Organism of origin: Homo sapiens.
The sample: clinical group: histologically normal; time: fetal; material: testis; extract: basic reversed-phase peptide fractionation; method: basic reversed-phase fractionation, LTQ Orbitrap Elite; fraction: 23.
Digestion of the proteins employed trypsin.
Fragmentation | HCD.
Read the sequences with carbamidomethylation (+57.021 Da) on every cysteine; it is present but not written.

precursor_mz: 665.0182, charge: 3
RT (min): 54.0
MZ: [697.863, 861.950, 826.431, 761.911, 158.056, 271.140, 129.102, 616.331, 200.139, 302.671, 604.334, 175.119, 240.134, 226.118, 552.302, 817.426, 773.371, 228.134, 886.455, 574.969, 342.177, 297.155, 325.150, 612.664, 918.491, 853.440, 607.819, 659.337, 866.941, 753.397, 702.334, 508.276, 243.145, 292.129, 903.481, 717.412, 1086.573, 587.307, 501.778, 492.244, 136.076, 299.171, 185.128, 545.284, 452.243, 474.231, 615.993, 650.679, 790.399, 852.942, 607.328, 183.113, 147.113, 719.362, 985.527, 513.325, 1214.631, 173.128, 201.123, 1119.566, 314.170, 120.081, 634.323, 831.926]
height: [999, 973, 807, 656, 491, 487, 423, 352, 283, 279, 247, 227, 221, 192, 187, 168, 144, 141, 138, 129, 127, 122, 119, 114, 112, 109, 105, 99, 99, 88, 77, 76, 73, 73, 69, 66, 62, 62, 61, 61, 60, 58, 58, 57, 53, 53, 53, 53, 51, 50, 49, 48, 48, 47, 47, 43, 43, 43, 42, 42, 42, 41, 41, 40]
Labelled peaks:
175.119 → y1
604.334 → y4
302.671 → y4 2+
719.362 → y5
790.399 → y6
903.481 → y7
452.243 → y7 2+
501.778 → y8 2+
552.302 → y9 2+
616.331 → y10 2+
697.863 → y11 2+
761.911 → y12 2+
826.431 → y13 2+
861.950 → y14 2+
574.969 → y14 3+
918.491 → y15 2+
612.664 → y15 3+
158.056 → b1
271.140 → b2
342.177 → b3
587.307 → y4-NH3
702.334 → y5-NH3
773.371 → y6-NH3
886.455 → y7-NH3
985.527 → y8-NH3
1086.573 → y9-NH3
1214.631 → y10-NH3
607.328 → y10-H2O 2+
607.819 → y10-NH3 2+
753.397 → y12-NH3 2+
817.426 → y13-H2O 2+
852.942 → y14-H2O 2+
853.440 → y14-NH3 2+
325.150 → b3-NH3
243.145 → a2
659.337 → precursor-NH3 3+
173.128 → internal-TV-CO
183.113 → internal-TV-H2O
185.128 → internal-LA
201.123 → internal-TV
292.129 → internal-YQ
314.170 → internal-LAE
492.244 → internal-AEKY
136.076 → imm. Y
Possible peptides: {"[Carbamyl]-NLAEKYQTVIADICRR": "99%"}
Modifications: carbamylation on the N-terminus
Chemical formula: C84H141N27O27S
Error: +5.9 ppm
Bonds covered: 13 of 15
Source protein: Squalene synthase (FDFT1, P37268)
Protein positions: 134-149
Protein's organism: Homo sapiens
Stretches of unproven order: I13-R15